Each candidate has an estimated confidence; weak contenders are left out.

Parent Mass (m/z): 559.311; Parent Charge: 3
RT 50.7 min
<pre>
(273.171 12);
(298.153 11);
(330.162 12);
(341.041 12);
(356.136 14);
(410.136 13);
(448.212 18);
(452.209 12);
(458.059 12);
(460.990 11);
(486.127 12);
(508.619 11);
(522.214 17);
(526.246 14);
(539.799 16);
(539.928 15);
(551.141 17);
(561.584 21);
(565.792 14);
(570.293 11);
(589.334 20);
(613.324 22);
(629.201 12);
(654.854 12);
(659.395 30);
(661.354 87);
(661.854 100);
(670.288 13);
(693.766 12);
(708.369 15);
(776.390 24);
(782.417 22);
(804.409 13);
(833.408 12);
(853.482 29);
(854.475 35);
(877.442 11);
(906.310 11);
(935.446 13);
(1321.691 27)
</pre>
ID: IGAIPEEIGHLTGLQK
Assignment confidence: 0.60
Observed mass: 1674.911 Da
Peak identities:
- y12 2+ 13C, 661.854
- y12 2+, 661.354
- y8, 853.482
- y12, 1321.691
- y10-NH3 2+, 539.799

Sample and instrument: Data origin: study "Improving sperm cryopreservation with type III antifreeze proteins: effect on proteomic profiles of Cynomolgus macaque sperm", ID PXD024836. Experimental condition: organism: Macaca fascicularis; material: sperm. Peptides were generated by digestion with trypsin. Measured on timsTOF Pro.